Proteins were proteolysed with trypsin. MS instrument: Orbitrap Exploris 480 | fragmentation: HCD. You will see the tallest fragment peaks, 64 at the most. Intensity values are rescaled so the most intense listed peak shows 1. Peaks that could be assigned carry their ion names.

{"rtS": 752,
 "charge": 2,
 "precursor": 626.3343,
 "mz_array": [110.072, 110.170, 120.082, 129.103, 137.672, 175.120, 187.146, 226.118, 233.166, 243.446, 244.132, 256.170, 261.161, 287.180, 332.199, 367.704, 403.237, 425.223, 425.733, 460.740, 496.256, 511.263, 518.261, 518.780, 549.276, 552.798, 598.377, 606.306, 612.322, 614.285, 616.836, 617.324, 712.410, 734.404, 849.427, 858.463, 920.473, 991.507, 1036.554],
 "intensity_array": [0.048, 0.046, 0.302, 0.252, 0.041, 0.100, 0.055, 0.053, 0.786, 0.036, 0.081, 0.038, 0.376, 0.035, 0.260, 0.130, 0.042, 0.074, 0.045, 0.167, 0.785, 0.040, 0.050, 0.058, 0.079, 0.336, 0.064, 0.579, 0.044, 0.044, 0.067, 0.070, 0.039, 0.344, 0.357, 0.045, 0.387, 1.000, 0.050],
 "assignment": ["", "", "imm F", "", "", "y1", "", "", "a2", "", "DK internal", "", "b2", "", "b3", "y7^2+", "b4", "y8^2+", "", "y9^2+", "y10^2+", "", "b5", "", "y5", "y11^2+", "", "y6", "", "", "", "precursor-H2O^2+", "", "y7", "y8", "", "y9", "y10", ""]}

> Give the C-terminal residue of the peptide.
R, arginine.

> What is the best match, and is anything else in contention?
{"FIAADKGGMVSR": 0.99}

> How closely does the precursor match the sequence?
The m/z calculates to 626.3293, so the error is +7.9 ppm.